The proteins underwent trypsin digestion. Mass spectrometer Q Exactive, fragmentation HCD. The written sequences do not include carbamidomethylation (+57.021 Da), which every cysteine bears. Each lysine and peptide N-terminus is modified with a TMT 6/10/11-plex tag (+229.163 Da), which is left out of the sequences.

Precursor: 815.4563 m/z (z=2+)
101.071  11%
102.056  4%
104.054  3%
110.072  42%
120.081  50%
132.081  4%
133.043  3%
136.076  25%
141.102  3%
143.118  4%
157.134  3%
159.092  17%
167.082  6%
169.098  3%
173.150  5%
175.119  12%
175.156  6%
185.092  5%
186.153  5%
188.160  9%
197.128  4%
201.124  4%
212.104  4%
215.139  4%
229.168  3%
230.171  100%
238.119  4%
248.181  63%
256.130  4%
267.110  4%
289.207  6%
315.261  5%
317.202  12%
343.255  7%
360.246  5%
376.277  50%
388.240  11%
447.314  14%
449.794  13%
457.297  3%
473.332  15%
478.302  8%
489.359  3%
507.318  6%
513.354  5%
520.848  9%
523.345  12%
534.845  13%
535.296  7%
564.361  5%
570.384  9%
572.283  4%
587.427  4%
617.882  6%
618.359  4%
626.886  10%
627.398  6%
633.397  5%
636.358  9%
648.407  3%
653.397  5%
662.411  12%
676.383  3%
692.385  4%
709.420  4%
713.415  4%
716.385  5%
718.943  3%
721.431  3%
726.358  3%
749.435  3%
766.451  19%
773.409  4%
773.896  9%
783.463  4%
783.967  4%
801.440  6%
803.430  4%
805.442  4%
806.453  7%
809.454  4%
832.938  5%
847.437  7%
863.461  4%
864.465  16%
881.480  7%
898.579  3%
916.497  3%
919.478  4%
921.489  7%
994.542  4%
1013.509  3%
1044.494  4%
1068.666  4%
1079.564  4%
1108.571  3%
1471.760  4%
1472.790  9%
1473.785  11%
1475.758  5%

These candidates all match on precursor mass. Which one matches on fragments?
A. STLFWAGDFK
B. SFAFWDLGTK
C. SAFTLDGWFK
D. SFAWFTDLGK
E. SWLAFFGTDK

Chosen: C (SAFTLDGWFK).

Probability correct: 99%
Marked peaks: 376.277 = y1, 523.345 = y2, 709.420 = y3, 766.451 = y4, 881.480 = y5, 994.542 = y6, 317.202 = b1, 388.240 = b2, 636.358 = b4, 749.435 = b5, 864.465 = b6, 921.489 = b7, 863.461 = y5-18, 289.207 = a1, 360.246 = a2, 507.318 = a3, 806.453 = precursor-18^2, 120.081 = F immonium, 159.092 = W immonium, 230.171 = cleaved tag